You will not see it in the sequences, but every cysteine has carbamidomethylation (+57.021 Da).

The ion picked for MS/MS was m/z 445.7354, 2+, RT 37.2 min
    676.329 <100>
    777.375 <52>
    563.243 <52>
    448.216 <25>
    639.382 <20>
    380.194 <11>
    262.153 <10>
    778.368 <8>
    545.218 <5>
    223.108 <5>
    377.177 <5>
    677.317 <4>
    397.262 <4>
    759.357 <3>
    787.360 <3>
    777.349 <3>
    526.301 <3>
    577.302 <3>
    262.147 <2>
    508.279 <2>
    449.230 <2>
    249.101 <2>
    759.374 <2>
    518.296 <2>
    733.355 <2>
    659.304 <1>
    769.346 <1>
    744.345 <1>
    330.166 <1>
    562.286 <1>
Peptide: LTLDADSR
Match probability: 99%
Modifications: none
Molecular formula: C36H63N11O15
Calculated mass: 889.4505 Da
Measured neutral mass: 889.456 Da
Order not shown by the fragments: S7-R8
Fragment assignments:
ion	m/z
y2+	262.153
y3+	377.177
y4+	448.216
y5+	563.243
y6+	676.329
y7+	777.375
y6-NH3+	659.304
y7-H2O+	759.357
internal-TLD	330.166

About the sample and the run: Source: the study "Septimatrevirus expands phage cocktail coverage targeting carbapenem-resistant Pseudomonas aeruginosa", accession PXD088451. Protein cleavage by trypsin. Run on timsTOF HT.